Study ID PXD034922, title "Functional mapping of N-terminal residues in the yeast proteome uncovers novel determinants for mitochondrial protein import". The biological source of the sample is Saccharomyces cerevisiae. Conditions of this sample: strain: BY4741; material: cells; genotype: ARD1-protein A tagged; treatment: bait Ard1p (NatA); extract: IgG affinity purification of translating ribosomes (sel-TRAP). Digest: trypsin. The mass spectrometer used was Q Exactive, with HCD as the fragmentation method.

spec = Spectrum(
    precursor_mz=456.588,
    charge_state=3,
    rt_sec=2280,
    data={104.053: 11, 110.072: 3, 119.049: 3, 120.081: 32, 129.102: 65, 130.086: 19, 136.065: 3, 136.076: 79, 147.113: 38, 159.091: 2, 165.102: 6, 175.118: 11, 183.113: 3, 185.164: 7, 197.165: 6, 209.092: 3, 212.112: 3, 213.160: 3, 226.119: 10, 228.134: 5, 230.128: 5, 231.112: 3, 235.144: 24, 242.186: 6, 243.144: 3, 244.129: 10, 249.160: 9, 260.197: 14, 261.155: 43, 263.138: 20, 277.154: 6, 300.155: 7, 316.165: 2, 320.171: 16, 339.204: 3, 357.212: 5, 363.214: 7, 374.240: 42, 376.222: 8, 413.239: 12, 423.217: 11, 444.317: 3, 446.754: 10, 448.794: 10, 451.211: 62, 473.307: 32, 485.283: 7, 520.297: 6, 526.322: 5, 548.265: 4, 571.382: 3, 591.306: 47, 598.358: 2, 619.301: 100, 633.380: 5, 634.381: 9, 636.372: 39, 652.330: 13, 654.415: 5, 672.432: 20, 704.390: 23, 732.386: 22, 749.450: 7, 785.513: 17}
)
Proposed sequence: RYMPAIYVLNK (confidence 99%)
Molecular formula: C64H102N16O15S | Bonds covered: 9 of 10 | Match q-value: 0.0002 | Taxon: Saccharomyces cerevisiae
Explained peaks:
ion	m/z
imm. M	104.053
y1-H2O+	129.102
y1-NH3+	130.086
imm. Y	136.076
y1+	147.113
internal-VL-CO	185.164
internal-VL	213.160
internal-LN	228.134
internal-YV-CO	235.144
y2-H2O+	243.144
y2-NH3+	244.129
internal-IY-CO	249.160
y2+	261.155
internal-YV	263.138
internal-IY	277.154
b2+	320.171
y3-NH3+	357.212
y3+	374.240
internal-IYV	376.222
a3+	423.217
b3+	451.211
y4+	473.307
b4+	548.265
a5+	591.306
b5+	619.301
y5+	636.372
a6+	704.390
b6+	732.386
y6+	749.450